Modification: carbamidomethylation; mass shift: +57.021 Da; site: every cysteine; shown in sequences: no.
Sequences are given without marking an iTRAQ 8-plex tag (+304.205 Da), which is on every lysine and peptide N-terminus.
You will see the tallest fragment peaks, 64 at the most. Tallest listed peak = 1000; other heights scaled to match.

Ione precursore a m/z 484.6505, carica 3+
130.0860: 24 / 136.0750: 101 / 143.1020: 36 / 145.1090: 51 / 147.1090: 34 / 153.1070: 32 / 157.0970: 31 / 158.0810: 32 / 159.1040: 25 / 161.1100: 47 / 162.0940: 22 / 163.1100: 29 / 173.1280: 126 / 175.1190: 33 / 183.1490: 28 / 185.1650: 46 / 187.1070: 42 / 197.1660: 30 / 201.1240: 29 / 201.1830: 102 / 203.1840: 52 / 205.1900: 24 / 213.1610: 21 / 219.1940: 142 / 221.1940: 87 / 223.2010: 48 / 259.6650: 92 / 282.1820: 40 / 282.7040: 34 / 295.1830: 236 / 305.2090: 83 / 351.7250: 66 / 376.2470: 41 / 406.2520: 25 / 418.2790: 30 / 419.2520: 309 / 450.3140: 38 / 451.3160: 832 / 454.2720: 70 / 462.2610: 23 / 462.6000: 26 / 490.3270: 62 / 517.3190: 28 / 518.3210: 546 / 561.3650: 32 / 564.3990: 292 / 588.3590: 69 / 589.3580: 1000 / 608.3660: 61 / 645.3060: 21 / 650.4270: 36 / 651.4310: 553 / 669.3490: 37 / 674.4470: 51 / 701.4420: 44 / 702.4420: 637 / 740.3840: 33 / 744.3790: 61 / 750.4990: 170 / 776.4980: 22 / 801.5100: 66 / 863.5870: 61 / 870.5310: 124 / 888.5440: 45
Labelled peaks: 451.3160 [y1] | 564.3990 [y2] | 282.7040 [y2^2] | 651.4310 [y3] | 750.4990 [y4] | 863.5870 [y5] | 419.2520 [b1] | 518.3210 [b2] | 589.3580 [b3] | 702.4420 [b4] | 801.5100 [b5] | 888.5440 [b6] | 870.5310 [b6-H2O] | 490.3270 [a2] | 561.3650 [a3] | 674.4470 [a4] | 173.1280 [internal SI-CO] | 185.1650 [internal LV-CO] | 187.1070 [internal VS] | 201.1240 [internal SI] | 213.1610 [internal LV] | 305.2090 [cleaved tag]
Sequences that fit:
#1 NVALVSIK [very high, 99%]
Modifications: only the fixed ones
Calculated monoisotopic mass: 1450.9333 Da
Share of listed intensity explained: 71%
Source protein: AP-2 complex subunit alpha (AP1alpha, B7FY75)
Protein positions: 1009-1016
Organism: Phaeodactylum tricornutum
Measured neutral mass: 1450.930 Da
Order not fixed by the main ion series: none

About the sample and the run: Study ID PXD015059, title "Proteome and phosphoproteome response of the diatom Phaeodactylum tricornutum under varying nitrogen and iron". Sample organism: Phaeodactylum tricornutum. Conditions of this sample: material: cells. The protease here was trypsin. MS instrument: LTQ Orbitrap Velos.